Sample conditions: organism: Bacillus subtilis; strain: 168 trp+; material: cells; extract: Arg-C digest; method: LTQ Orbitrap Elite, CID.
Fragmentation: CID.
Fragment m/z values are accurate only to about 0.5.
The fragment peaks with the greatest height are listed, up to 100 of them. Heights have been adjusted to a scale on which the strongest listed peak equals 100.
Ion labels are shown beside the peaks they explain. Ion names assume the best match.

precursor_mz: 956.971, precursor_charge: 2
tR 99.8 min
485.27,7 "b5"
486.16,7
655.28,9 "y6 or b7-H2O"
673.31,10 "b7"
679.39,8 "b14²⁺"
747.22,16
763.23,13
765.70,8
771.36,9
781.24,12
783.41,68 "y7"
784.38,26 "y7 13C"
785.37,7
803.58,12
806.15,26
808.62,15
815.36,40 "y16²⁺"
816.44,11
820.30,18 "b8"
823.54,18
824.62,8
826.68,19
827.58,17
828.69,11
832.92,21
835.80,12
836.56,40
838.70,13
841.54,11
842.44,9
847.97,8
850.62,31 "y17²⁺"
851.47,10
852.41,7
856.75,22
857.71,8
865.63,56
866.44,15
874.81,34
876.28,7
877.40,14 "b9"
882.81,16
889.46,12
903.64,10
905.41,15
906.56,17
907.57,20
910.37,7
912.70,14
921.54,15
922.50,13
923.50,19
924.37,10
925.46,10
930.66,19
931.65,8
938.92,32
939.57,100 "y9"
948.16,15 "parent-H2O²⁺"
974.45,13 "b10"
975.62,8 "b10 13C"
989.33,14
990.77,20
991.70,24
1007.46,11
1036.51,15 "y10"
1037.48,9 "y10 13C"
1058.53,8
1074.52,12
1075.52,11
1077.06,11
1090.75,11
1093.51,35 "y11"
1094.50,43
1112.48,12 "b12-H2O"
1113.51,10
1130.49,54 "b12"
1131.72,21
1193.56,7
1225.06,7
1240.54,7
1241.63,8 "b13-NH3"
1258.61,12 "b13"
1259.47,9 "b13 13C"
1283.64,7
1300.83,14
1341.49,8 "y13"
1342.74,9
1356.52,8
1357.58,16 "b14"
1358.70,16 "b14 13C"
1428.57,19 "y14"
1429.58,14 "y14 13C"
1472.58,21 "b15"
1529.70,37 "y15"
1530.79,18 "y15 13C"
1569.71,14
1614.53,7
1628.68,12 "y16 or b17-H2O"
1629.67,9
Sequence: NVAVTSTM(+15.99)GPGVKVDSSTF [99%]
Chemical formula: C81H133N21O30S
Calculated monoisotopic mass: 1911.9248 Da
Intensity explained: 40%
Bonds covered: 13 of 18
Cleavage: one end was not made by the enzyme